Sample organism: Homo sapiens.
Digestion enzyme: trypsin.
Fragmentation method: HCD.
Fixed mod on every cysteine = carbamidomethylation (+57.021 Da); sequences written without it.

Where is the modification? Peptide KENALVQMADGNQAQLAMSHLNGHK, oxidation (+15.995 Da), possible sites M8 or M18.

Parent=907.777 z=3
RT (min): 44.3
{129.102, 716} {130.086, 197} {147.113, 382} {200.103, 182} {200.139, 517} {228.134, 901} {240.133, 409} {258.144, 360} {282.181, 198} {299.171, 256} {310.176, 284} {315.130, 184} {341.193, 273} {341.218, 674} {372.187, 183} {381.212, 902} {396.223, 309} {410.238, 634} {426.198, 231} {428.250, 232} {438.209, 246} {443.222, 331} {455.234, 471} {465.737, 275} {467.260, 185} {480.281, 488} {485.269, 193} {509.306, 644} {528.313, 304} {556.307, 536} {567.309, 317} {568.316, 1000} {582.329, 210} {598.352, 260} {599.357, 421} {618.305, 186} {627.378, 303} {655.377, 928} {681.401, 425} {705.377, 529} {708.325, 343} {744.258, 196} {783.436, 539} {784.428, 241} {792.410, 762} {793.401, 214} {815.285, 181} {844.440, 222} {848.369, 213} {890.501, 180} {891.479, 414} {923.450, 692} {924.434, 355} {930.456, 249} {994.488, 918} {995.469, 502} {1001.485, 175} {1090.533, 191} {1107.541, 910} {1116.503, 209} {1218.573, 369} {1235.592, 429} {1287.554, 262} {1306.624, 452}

Compatible with b13++ at 708.325, y8 at 923.450 and y9 at 994.488: M8. Not compatible: M18. The site is M8: KENALVQM[+15.9949]ADGNQAQLAMSHLNGHK.

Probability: 99%
Peaks accounted for:
129.102	y1-H2O
130.086	y1-NH3
147.113	y1
240.133	b2-H2O
258.144	b2
299.171	internal NAL
315.130	internal ENA
341.193	y3
341.218	internal LVQ
372.187	b3
426.198	b4-NH3
438.209	y4-NH3
443.222	b4
455.234	y4
465.737	b8++
528.313	a5
556.307	b5
568.316	y5
627.378	a6
655.377	b6
705.377	y6
708.325	b13++
783.436	b7
792.410	y7
923.450	y8
930.456	b8
994.488	y9
1090.533	y10-NH3